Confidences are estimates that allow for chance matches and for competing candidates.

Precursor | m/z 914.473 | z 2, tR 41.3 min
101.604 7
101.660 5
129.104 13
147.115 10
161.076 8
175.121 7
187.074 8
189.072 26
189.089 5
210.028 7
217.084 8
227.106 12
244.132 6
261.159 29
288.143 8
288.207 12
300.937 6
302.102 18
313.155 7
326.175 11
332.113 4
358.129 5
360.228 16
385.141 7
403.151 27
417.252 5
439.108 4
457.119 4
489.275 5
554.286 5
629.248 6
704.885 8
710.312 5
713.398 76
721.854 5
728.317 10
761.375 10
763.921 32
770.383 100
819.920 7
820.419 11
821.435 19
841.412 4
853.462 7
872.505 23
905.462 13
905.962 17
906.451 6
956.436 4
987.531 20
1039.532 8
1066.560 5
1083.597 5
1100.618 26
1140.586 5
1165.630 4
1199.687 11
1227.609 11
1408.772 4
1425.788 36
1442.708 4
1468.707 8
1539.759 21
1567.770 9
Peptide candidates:
#1 ADDTPEVIDNRLEVNK, probability 99%
Chemical formula: C76H126N22O30
Explained intensity: 62%
Residues the ladder does not order: A1-D2, P5-E6, N10-L12
Peaks accounted for:
y1-18: 129.10
y1: 147.12
b2: 187.07
internal DT-28: 189.09
internal DT: 217.08
internal PE: 227.11
y2-17: 244.13
y2: 261.16
b3: 302.10
internal PEV: 326.18
internal DDT: 332.11
y3: 360.23
b4-18: 385.14
b4: 403.15
y4: 489.28
internal PEVID: 554.29
b6: 629.25
y12-17^2+: 704.89
b7-18: 710.31
y12^2+: 713.40
b7: 728.32
y13^2+: 763.92
y14^2+: 821.44
b15^2+: 841.41
y7: 872.51
p-18^2+: 905.46
p-17^2+: 905.96
b9: 956.44
y8: 987.53
y9-17: 1083.60
y9: 1100.62
y10: 1199.69
y12: 1425.79
b13: 1468.71
b14: 1567.77
Looks chimeric with: GMVPSGASTGEHEAVELR, charge 2, m/z 913.95; its peaks: y1 175.12, b2 189.07, b3 288.14, y2 288.21, y3 417.25, y7 853.46, y9 1039.53, y11 1227.61, y14 1442.71, y15 1539.76

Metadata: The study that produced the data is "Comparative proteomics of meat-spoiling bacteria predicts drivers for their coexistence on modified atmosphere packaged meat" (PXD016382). Sample details: material: bacterial cells; medium: meat simulation medium; time: exponential growth phase. Enzyme: trypsin. Acquired on Q Exactive HF-X with HCD.